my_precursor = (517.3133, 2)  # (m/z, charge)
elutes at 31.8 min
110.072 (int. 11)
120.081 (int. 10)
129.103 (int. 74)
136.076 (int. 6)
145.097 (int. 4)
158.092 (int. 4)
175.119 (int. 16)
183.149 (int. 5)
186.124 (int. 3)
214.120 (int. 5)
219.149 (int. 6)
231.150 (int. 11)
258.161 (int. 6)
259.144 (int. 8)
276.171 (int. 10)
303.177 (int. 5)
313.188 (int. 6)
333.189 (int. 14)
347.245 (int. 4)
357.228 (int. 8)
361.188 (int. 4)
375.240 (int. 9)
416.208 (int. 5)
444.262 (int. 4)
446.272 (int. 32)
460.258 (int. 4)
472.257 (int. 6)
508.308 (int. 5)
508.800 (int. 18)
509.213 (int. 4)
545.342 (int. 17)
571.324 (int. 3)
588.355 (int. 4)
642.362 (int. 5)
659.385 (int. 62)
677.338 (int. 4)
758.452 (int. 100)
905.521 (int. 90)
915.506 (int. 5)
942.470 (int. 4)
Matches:
- KFVNVISAR: firm, 99%
Mods: none
Elemental formula: C47H80N14O12
Error: +3.9 ppm
Matched intensity: 76%
Bond coverage: 7 of 8
Protein's organism: Homo sapiens
Residues whose order the peaks leave open: S7-A8
Peak annotations: Imm-F at 120.081, y(1)-NH3 at 158.092, y(1) at 175.119, internal VN-CO at 186.124, internal VN at 214.120, b(2)-H2O at 258.161, b(2)-NH3 at 259.144, b(2) at 276.171, internal VNV at 313.188, y(3) at 333.189, a(3) at 347.245, b(3)-H2O at 357.228, internal FVN at 361.188, b(3) at 375.240, y(8)-H2O++ at 444.262, y(4) at 446.272, internal FVNV at 460.258, b(4)-NH3 at 472.257, parent-H2O++ at 508.308, parent-NH3++ at 508.800, y(5) at 545.342, b(5)-NH3 at 571.324, b(5) at 588.355, y(6)-NH3 at 642.362, y(6) at 659.385, y(7) at 758.452, y(8) at 905.521

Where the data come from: Sample source (organism): Homo sapiens. Fragmentation method: HCD.